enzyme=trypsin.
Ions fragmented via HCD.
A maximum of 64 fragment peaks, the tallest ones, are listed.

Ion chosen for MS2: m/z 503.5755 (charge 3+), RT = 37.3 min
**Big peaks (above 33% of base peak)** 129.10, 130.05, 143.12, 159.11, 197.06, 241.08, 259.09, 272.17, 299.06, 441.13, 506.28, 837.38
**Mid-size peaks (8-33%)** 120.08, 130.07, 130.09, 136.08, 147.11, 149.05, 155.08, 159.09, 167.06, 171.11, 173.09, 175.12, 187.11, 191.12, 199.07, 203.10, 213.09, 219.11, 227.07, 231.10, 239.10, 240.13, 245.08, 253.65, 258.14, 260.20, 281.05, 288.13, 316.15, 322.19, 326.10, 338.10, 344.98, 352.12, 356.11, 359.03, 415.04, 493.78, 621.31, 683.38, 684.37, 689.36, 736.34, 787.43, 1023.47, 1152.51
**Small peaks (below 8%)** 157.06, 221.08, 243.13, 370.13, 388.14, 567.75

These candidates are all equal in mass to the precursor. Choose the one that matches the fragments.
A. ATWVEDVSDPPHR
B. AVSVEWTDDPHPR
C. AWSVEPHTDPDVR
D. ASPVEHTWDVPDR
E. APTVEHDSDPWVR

B = AVSVEWTDDPHPR. The b and y ion matches total 5 for A, 11 for B, 2 for C, 3 for D and 2 for E.

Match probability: 99%
Identified fragments: 175.12 (y1) | 272.17 (y2) | 506.28 (y4) | 253.65 (y4^2) | 621.31 (y5) | 736.34 (y6) | 837.38 (y7) | 1023.47 (y8) | 1152.51 (y9) | 171.11 (b2) | 258.14 (b3) | 567.75 (y9-H2O^2) | 240.13 (b3-H2O) | 143.12 (a2) | 316.15 (internal-SVE) | 159.09 (immonium W)